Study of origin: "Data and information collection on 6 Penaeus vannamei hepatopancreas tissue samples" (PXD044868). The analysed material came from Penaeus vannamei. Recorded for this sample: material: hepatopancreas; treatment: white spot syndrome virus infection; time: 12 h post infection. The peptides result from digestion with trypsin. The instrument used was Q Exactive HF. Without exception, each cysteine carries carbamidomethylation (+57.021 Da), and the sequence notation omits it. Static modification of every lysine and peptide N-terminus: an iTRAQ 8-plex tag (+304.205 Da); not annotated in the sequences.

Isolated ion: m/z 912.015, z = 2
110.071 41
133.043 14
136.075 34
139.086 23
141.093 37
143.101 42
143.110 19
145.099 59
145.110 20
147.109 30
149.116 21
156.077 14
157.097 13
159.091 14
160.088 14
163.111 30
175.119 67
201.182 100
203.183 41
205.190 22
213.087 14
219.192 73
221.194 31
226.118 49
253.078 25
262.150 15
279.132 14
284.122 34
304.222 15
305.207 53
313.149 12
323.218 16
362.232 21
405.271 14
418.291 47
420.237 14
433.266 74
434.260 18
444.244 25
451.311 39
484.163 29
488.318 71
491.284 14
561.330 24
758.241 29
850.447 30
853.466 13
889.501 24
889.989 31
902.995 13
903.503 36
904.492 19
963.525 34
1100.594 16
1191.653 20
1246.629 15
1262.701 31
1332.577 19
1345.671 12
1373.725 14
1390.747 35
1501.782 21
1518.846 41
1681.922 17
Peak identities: 433.266 is b1+ | 488.318 is y4+ | 175.119 is y1+ | 903.503 is precursor-NH3++ | 1390.747 is y13+ | 1262.701 is y12+ | 444.244 is y8-NH3++ | 561.330 is b2+ | 1191.653 is y11+ | 262.150 is y2+ | 1373.725 is y13-NH3+ | 405.271 is a1+ | 902.995 is precursor-H2O++
Proposed peptides: {"QQASSLTLSDLISR": "90%"}
Formula: C70[13C]7H135N22[15N]O27; Monoisotopic mass: 1822.0103 Da; Backbone bonds with an ion: 6 of 13; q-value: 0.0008; Observed mass: 1822.015 Da